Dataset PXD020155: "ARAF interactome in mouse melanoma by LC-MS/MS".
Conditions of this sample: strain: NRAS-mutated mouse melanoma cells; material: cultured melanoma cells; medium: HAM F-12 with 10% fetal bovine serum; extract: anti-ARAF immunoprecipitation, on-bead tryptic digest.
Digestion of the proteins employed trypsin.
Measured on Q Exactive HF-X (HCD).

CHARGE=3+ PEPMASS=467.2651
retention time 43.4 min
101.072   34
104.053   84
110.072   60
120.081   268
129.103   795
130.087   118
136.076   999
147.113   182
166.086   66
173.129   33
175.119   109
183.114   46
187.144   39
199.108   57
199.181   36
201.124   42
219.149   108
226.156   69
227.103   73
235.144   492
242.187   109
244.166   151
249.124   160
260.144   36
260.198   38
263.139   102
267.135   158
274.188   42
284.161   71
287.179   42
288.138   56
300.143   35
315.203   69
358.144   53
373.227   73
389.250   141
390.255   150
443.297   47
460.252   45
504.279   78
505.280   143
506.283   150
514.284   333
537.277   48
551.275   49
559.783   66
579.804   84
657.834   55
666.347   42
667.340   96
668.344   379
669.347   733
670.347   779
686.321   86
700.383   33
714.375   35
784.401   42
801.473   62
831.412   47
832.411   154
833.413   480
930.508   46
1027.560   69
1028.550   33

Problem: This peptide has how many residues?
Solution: The peptide is 12 residues long.

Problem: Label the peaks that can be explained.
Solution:
147.11  y1+
244.17  y2+
315.20  y3+
443.30  y4+
801.47  y7+
930.51  y8+
1027.56  y9+
514.28  y9++
579.80  y10++
242.19  b2+
373.23  b3+
129.10  y1-H2O+
130.09  y1-NH3+
226.16  y2-H2O+
505.28  y9-H2O++
104.05  Imm-M

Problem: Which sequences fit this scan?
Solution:
1. LKMPEMNIKAPK - firm, 99%

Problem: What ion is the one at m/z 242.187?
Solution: That's b2+ at m/z 242.187, in other words the first 2 residues (LK), charge 1+.

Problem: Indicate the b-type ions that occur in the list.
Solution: b2 and b3.

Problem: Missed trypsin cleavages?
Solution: 2, namely after K2 and K9.

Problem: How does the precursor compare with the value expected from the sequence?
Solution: Expected m/z 467.2648; deviation +0.5 ppm.